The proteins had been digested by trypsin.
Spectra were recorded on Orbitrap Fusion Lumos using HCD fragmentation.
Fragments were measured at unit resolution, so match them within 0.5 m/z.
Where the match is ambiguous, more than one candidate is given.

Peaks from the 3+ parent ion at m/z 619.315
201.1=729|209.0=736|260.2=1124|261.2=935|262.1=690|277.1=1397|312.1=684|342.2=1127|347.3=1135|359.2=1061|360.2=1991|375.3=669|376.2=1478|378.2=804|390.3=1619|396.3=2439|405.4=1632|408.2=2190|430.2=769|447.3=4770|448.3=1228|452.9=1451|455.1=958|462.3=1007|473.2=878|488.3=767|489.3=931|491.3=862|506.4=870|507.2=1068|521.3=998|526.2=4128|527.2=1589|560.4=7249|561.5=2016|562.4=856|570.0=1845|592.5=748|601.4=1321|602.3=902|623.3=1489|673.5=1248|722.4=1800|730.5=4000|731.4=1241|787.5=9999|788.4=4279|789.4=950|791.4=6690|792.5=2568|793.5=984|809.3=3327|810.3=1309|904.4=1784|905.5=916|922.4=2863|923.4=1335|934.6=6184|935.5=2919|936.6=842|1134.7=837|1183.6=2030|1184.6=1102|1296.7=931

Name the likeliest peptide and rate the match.
#1 AHDSDPVSIFGGIIASNR | 99%

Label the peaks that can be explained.
209.0 -> b2, 312.1 -> b6^2, 359.2 -> y3-17, 376.2 -> y3, 405.4 -> b8^2, 430.2 -> y4-17, 447.3 -> y4, 448.3 -> y4+i, 452.9 -> b9-18^2, 526.2 -> b5, 527.2 -> b5+i, 560.4 -> y5, 561.5 -> y5+i, 592.5 -> b12^2, 623.3 -> b6, 673.5 -> y6, 722.4 -> b7, 730.5 -> y7, 731.4 -> y7+i, 787.5 -> y8, 788.4 -> y8+i, 791.4 -> b8-18, 792.5 -> b8-18+i, 809.3 -> b8, 810.3 -> b8+i, 904.4 -> b9-18, 905.5 -> b9-18+i, 922.4 -> b9, 923.4 -> b9+i, 934.6 -> y9, 935.5 -> y9+i, 1134.7 -> y11, 1183.6 -> b12, 1184.6 -> b12+i, 1296.7 -> b13

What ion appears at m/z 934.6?
For m/z 934.6, the assignment is y9: the last 9 residues (FGGIIASNR), charge 1+.